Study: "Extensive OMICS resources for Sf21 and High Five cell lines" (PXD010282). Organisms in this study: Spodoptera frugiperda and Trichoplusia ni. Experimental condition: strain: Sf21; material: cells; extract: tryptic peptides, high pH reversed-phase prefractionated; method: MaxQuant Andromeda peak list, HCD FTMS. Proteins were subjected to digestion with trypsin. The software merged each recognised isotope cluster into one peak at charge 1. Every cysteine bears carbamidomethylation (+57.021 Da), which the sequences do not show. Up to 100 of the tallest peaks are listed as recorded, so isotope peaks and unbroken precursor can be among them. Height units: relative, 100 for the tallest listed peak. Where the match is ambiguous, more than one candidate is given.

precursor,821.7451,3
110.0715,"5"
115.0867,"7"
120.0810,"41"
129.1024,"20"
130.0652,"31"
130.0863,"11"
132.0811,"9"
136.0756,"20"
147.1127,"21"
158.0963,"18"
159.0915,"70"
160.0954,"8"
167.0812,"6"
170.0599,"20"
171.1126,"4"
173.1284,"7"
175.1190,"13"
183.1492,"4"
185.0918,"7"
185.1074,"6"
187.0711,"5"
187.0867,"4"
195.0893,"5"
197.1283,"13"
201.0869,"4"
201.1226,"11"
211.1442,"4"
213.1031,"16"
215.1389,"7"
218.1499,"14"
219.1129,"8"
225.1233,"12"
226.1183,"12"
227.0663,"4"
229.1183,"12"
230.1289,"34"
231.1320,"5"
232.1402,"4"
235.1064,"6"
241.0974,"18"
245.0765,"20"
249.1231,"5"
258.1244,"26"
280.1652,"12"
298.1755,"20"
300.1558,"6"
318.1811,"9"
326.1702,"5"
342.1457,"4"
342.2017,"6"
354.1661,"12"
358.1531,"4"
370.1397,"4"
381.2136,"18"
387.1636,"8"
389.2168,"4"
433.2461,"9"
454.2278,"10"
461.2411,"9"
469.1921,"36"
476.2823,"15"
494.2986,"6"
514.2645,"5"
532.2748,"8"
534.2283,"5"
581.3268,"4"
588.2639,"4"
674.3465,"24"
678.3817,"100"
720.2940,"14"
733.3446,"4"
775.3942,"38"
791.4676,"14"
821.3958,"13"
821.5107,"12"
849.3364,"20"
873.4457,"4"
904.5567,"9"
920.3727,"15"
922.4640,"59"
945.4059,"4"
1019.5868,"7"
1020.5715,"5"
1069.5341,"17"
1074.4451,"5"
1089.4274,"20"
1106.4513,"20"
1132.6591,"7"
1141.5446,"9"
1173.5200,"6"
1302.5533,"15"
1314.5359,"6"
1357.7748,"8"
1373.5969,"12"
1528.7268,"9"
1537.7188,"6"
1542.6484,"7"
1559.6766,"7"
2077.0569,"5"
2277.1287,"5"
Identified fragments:
  678.3817 y6+
  159.0915 immonium W
  120.0810 immonium F
  230.1289 a2+
  258.1244 b2+
  147.1127 y1+
  1089.4274 b9-NH3+
  136.0756 immonium Y
  1106.4513 b9+
  298.1755 int(IPS)
  129.1024 y1-H2O+
  381.2136 y3+
  720.2940 b6+
  218.1499 y2+
  791.4676 y7+
  280.1652 int(IPS-H2O)
  226.1183 int(PQ)
  229.1183 int(LD)
  201.1226 y2-NH3+
  130.0863 y1-NH3+
  454.2278 int(DPQL)
  461.2411 int(PSLY)
  904.5567 y8+
  532.2748 int(PSLYA)
  387.1636 b3+
  160.0954 immonium W iso1
  1357.7748 y12+
  1132.6591 y10+
  1559.6766 b13+
  1019.5868 y9+
  185.0918 int(PS)
  1542.6484 b13-NH3+
  167.0812 int(PS-H2O)
  1314.5359 b11-NH3+
  494.2986 y4+
  342.2017 int(LDL)
  235.1064 int(YA)
  534.2283 int(FRDD)
  187.0711 int(EG)
  231.1320 a2+ iso1
  2077.0569 y18+
  2277.1287 y20+
  183.1492 int(IP-CO)
  201.0869 int(AE)
  581.3268 y5+
  211.1442 int(IP)
Peptide call: WAEGEFRDDPQLDLIPSLYAK
Probability correct: 99%
Elemental formula: C113H167N27O35
Precursor error: +0.7 ppm
Matched intensity: 52%
Cleavages seen: 15 of 20
Protein: SFRICE_035238 (SFRICE_035238, A0A2H1VLQ1)
Protein's organism: Spodoptera frugiperda
Residues the ladder does not order: G4-F6, R7-D9, P10-Q11